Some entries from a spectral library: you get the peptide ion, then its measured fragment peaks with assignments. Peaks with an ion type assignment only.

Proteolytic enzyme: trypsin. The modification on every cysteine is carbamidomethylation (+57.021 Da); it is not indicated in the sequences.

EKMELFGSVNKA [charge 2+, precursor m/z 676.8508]
104.0530 23 <imm. M>;
120.0810 16 <imm. F>;
201.1232 16 <y2-NH3>;
218.1499 31 <y2>;
240.1340 100 <b2-H2O>;
258.1452 20 <b2>;
332.1952 25 <y3>;
371.1772 16 <b3-H2O>;
374.1753 11 <int. MEL>;
389.1850 28 <b3>;
431.2629 10 <y4>;
500.2157 18 <b4-H2O>;
518.2305 11 <b4>;
575.3153 39 <y6>;
612.3213 12 <y11++>;
613.2997 17 <b5-H2O>;
631.3143 10 <b5>;
667.8400 38 <prec-H2O++>;
705.3552 12 <y7-NH3>;
722.3831 49 <y7>;
760.3733 12 <b6-H2O>;
835.4715 26 <y8>;
964.5110 35 <y9>;
1095.5460 61 <y10>
Estimated probability: 99%